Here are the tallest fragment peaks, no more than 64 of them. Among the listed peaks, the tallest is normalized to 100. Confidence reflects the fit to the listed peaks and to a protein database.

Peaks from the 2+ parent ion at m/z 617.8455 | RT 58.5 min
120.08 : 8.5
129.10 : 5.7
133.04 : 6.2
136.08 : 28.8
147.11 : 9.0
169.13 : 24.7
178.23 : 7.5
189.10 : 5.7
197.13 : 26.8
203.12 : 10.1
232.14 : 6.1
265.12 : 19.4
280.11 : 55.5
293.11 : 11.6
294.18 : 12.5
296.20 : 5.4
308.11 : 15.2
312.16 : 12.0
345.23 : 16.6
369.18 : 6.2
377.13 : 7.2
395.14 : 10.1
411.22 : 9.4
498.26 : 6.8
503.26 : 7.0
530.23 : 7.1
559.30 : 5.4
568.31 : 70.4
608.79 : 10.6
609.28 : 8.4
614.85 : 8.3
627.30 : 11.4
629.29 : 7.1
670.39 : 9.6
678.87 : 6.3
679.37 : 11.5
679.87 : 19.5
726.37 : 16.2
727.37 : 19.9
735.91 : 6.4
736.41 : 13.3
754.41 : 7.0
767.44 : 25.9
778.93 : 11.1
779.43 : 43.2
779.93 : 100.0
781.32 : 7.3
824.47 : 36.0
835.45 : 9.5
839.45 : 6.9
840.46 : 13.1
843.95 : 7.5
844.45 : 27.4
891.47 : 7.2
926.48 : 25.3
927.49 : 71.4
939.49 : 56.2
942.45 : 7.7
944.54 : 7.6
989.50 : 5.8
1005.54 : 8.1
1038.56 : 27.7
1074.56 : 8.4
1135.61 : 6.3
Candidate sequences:
1. VPVDGPPIDIGR (confidence 99%)
Elemental formula: C55H91N15O17
Explained intensity: 32%
Bond coverage: 8 of 11
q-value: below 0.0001
Taxon: Mus musculus
Order not shown by the fragments: P7-D9, G11-R12
Interpreted peaks:
169.13  a2
197.13  b2
232.14  y2
296.20  b3
312.16  internal PVD
345.23  y3
369.18  internal PVDG
411.22  b4
559.30  y11-H2O 2+
568.31  y11 2+
670.39  y6
767.44  y7
824.47  y8
939.49  y9
1038.56  y10
1135.61  y11
Probably mixed in: C[Carbamidomethyl]FSLVESTYK, charge 2, m/z 617.30; its peaks: y1 147.11, b2 308.11, b3 395.14, y4 498.26, y5 627.30, y6 726.37, y7 839.45, y8 926.48

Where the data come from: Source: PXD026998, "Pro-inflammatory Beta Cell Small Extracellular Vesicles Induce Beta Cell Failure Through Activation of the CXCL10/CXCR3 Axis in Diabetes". The sample material stems from Mus musculus. Sample details: strain: MIN6; material: small extracellular vesicles from beta cells. Enzyme used for proteolysis: trypsin. Mass spectrometer Orbitrap Fusion Lumos, fragmentation HCD.